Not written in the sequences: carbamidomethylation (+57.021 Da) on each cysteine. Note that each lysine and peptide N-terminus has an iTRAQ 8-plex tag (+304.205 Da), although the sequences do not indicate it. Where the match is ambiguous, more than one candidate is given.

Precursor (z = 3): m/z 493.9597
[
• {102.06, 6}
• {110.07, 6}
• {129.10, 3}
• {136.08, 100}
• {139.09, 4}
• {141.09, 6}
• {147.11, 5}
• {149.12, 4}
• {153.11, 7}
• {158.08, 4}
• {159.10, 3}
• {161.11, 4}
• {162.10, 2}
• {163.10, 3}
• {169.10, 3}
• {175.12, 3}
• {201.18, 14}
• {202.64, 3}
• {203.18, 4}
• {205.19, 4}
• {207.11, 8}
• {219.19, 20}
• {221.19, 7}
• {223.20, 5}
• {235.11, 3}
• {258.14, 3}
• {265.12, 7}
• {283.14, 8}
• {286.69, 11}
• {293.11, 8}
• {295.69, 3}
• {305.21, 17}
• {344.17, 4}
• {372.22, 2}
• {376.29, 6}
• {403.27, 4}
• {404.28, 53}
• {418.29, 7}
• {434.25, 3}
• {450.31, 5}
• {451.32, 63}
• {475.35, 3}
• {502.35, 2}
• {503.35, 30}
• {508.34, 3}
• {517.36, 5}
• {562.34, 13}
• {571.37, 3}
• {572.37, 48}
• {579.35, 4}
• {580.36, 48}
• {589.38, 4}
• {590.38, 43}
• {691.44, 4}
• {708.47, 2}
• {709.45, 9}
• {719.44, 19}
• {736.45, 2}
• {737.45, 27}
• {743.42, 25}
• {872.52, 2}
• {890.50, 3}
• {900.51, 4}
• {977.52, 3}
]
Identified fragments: 451.32 y1 +K, 580.36 y2 +E, 743.42 y3 +Y, 890.50 y4 +F, 977.52 y5 +S, 404.28 b1 +V, 503.35 b2 +V, 590.38 b3 +S, 737.45 b4 +F, 900.51 b5 +Y, 562.34 y2-H2O, 572.37 b3-H2O, 719.44 b4-H2O, 376.29 a1, 475.35 a2, 709.45 a4, 207.11 int SF-CO, 235.11 int SF, 265.12 int YE-CO, 293.11 int YE, 102.06 imm(E), 136.08 imm(Y), 305.21 tag ion
Possible identities:
- VVSFYEK, probability 99%
PTMs: only the fixed ones
Elemental formula: C56[13C]14H110N14[15N]2O18
Calculated monoisotopic mass: 1478.8594 Da
Explained intensity: 74%
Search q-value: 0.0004
Source protein: Transmembrane protein (PTTT1_LOCUS33271, A0A8J9SB09)
Location: 155-161
Protein's organism: Phaeodactylum tricornutum
Neutral mass: 1478.857 Da

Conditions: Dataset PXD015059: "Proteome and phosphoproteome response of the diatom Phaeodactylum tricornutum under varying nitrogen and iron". The sample comes from Phaeodactylum tricornutum. Conditions of this sample: material: cells. The sample was digested using trypsin. Instrument: LTQ Orbitrap Velos.